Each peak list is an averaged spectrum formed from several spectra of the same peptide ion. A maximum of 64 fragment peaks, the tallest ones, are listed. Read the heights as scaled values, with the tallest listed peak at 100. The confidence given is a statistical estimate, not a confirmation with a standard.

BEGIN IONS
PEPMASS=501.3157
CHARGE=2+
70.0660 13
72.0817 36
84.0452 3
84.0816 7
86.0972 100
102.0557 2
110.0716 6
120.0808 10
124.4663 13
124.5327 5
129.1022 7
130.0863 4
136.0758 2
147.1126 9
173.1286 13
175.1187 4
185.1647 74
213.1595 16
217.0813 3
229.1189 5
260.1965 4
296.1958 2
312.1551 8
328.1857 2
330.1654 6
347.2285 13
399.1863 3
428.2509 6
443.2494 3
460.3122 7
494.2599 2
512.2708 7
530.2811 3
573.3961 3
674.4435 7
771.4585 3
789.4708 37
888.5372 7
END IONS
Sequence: LVDTLLSIK
Match probability: 99%
Alternative assignments: none close
Modified residues: none; Formula: C46H84N10O14; Share of listed intensity explained: 78%; Bonds covered: 8 of 8; Organism: Escherichia coli
Identified fragments: 72.0817 imm(V), 84.0816 imm(K-NH3), 86.0972 imm(L/I), 129.1022 y1-H2O, 130.0863 y1-NH3, 147.1126 y1, 185.1647 a2, 213.1595 b2, 217.0813 int(DT), 260.1965 y2, 312.1551 int(DTL-H2O), 328.1857 b3, 330.1654 int(DTL), 347.2285 y3, 443.2494 int(DTLL), 460.3122 y4, 573.3961 y5, 674.4435 y6, 771.4585 y7-H2O, 789.4708 y7, 888.5372 y8

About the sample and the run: This one is from Escherichia coli. The spectra were recorded with HCD fragmentation.